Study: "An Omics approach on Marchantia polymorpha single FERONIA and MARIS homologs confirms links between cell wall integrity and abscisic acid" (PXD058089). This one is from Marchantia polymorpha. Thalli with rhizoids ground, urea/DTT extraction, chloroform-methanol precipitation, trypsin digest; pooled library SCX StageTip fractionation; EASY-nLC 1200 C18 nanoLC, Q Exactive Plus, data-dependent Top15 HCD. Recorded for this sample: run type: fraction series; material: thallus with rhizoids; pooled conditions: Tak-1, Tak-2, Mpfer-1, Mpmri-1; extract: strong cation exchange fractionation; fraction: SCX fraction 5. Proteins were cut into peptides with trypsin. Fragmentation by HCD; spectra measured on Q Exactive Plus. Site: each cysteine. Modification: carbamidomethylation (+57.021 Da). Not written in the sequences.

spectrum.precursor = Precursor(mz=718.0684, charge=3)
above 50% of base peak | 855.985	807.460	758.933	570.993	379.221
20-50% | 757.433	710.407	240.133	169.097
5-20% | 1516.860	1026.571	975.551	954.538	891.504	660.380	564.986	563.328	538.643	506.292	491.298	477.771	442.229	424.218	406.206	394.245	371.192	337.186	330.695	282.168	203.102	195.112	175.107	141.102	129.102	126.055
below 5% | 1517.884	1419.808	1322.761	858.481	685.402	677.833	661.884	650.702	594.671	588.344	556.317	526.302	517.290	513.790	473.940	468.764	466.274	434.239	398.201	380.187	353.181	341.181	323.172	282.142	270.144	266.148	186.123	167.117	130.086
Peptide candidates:
1. TTPAAPPPPPAKPATPPPPPPR - 0.99
Modified residues: none; Mass error: -0.3 ppm; Matched intensity: 77%; Bonds covered: 13 of 21
What each peak is:
y17^2 855.99
y15^2 758.93
y16^2 807.46
y7^2 379.22
PAA internal 240.13
PA internal 169.10
y14^2 710.41
y7 757.43
y10 1026.57
b5-H2O 424.22
PP internal 195.11
y6 660.38
y5 563.33
PA-CO internal 141.10
y6^2 330.70
b5 442.23
PPPAK internal 491.30
y20^2 975.55
b2 203.10
y18^2 891.50
y5^2 282.17
a2 175.11
b4 371.19
y15 1516.86
PAAP internal 337.19
PPAK internal 394.25
PP-CO internal 167.12
y13^2 661.88
y14 1419.81
y8 858.48
y20^3 650.70
y13 1322.76
APP internal 266.15
y10^2 513.79
b4-H2O 353.18
TPAA internal 341.18
TPA internal 270.14
b3-H2O 282.14
y4 466.27
PAAPP internal 434.24